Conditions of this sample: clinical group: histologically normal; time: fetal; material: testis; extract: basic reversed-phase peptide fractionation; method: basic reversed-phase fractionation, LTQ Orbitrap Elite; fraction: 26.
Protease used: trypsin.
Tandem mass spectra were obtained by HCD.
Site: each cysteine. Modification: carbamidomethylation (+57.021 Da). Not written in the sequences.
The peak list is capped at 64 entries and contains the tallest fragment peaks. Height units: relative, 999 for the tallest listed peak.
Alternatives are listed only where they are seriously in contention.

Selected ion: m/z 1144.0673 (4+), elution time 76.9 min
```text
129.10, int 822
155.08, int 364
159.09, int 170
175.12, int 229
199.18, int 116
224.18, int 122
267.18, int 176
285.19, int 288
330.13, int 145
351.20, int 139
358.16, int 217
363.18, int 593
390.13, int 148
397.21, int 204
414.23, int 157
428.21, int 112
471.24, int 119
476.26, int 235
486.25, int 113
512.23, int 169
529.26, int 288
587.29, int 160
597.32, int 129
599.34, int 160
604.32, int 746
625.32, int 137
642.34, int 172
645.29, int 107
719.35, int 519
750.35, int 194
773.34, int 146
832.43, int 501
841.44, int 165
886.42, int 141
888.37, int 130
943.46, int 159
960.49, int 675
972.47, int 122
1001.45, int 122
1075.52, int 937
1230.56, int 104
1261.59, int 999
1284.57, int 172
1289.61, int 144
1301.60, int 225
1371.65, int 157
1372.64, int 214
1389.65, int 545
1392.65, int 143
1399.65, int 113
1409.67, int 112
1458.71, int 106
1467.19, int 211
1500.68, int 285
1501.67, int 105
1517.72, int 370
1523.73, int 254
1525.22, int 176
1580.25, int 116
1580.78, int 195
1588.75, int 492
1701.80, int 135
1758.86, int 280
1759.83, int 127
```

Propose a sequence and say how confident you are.
(+43.01)-KIEDLGAAMEEALILDNKYTEHSTVGLAQQWDQLDQLGMR (0.99)

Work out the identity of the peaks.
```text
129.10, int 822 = ?
155.08, int 364 = ?
159.09, int 170 = Imm-W
175.12, int 229 = y1
199.18, int 116 = ?
224.18, int 122 = ?
267.18, int 176 = b2-H2O
285.19, int 288 = b2
330.13, int 145 = EEA internal
351.20, int 139 = ?
358.16, int 217 = IED internal
363.18, int 593 = y3
390.13, int 148 = MEE internal
397.21, int 204 = b3-NH3
414.23, int 157 = b3
428.21, int 112 = ?
471.24, int 119 = IEDL internal
476.26, int 235 = y4
486.25, int 113 = ?
512.23, int 169 = b4-NH3
529.26, int 288 = b4
587.29, int 160 = y5-NH3
597.32, int 129 = ?
599.34, int 160 = ?
604.32, int 746 = y5
625.32, int 137 = b5-NH3
642.34, int 172 = b5
645.29, int 107 = ?
719.35, int 519 = y6
750.35, int 194 = y12-H2O²⁺
773.34, int 146 = ?
832.43, int 501 = y7
841.44, int 165 = b8
886.42, int 141 = ?
888.37, int 130 = ?
943.46, int 159 = y8-NH3
960.49, int 675 = y8
972.47, int 122 = b9
1001.45, int 122 = ?
1075.52, int 937 = y9
1230.56, int 104 = b11
1261.59, int 999 = y10
1284.57, int 172 = b12-NH3
1289.61, int 144 = ?
1301.60, int 225 = b12
1371.65, int 157 = y11-H2O
1372.64, int 214 = y11-NH3
1389.65, int 545 = y11
1392.65, int 143 = ?
1399.65, int 113 = ?
1409.67, int 112 = y24²⁺
1458.71, int 106 = ?
1467.19, int 211 = y25²⁺
1500.68, int 285 = y12-NH3
1501.67, int 105 = ?
1517.72, int 370 = y12
1523.73, int 254 = y26²⁺
1525.22, int 176 = ?
1580.25, int 116 = ?
1580.78, int 195 = ?
1588.75, int 492 = y13
1701.80, int 135 = ?
1758.86, int 280 = y15
1759.83, int 127 = ?
```

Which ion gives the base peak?
m/z 1261.59: y10, the last 10 residues (WDQLDQLGMR), charge 1+.

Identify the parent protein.
Spectrin alpha chain, non-erythrocytic 1 (SPTAN1, Q13813), residues 2264 to 2303.

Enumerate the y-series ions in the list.
y1, y3, y4, y5, y6, y7, y8, y9, y10, y11, y12, y13, y15, y24, y25 and y26.